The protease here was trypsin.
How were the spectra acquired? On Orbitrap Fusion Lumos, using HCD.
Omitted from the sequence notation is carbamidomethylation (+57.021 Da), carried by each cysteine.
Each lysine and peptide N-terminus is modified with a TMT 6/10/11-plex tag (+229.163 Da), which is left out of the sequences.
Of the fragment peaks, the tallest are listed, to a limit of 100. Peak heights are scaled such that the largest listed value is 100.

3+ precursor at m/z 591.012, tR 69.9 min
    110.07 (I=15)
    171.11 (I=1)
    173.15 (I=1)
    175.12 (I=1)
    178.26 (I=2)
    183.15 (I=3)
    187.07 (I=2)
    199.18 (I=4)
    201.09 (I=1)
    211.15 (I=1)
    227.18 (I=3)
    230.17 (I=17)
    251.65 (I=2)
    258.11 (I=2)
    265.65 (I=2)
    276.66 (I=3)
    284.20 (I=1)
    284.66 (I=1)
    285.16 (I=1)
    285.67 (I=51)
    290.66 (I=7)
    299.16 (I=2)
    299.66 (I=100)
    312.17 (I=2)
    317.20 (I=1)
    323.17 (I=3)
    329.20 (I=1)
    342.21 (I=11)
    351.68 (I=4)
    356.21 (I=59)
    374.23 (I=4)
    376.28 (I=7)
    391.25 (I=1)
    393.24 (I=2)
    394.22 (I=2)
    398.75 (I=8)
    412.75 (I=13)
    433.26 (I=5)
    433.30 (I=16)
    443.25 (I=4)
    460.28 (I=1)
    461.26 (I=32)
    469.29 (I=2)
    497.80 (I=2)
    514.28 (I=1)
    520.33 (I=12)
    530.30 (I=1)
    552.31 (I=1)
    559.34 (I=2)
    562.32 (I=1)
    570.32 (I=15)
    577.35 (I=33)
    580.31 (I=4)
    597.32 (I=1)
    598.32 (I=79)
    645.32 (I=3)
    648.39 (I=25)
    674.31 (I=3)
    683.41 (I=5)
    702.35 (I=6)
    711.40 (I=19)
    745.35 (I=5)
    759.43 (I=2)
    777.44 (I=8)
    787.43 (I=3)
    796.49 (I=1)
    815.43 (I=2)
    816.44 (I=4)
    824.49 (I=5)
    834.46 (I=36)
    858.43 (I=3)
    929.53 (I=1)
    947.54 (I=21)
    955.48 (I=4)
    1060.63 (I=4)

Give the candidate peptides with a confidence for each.
SGSHLILGEAGSGK
Estimated confidence: 99%
Also possible: none found

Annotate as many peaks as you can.
376.28 = y1, 433.30 = y2, 520.33 = y3, 577.35 = y4, 648.39 = y5, 777.44 = y6, 834.46 = y7, 947.54 = y8, 1060.63 = y9, 317.20 = b1, 374.23 = b2, 461.26 = b3, 598.32 = b4, 299.66 = b4^2, 711.40 = b5, 356.21 = b5^2, 824.49 = b6, 412.75 = b6^2, 469.29 = b7^2, 497.80 = b8^2, 562.32 = b9^2, 559.34 = y4-H2O, 759.43 = y6-H2O, 816.44 = y7-H2O, 929.53 = y8-H2O, 443.25 = b3-H2O, 580.31 = b4-H2O, 290.66 = b4-H2O^2, 433.26 = a3, 570.32 = a4, 683.41 = a5, 796.49 = a6, 171.11 = int. LG, 187.07 = int. GE, 199.18 = int. LI-CO, 201.09 = int. EA, 227.18 = int. LI, 258.11 = int. GEA, 284.20 = int. ILG, 110.07 = immonium H, 230.17 = cleaved tag

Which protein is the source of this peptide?
Uncharacterized protein (Dhaf_0837, B8FX14), residues 13 to 26.